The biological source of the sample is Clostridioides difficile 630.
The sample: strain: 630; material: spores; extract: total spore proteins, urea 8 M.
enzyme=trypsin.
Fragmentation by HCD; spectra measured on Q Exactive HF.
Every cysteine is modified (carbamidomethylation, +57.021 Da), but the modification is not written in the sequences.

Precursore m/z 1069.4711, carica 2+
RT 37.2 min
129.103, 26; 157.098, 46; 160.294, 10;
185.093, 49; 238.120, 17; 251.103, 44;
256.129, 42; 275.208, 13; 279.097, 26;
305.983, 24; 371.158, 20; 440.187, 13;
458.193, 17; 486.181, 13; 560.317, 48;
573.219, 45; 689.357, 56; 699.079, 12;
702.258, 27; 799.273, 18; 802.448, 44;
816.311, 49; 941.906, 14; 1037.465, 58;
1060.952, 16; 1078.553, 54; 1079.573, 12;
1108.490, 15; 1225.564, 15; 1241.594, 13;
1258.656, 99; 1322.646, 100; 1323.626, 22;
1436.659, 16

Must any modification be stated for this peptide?
The answer is yes: oxidation on M10.

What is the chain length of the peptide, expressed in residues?
19 residues long.

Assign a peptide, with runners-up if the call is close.
SPASDDENPM[Oxidation]FELENGNKK, 0.99

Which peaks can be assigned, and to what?
275.208 (y(2)), 560.317 (y(5)), 689.357 (y(6)), 802.448 (y(7)), 1078.553 (y(9)), 1322.646 (y(11)), 941.906 (y(16)(2+)), 185.093 (b(2)), 256.129 (b(3)), 458.193 (b(5)), 573.219 (b(6)), 702.258 (b(7)), 816.311 (b(8)), 129.103 (y(1)-H2O), 238.120 (b(3)-H2O), 799.273 (b(8)-NH3), 157.098 (a(2)), 1060.952 (prec-NH3(2+)), 371.158 (int(PASD)), 486.181 (int(PASDD))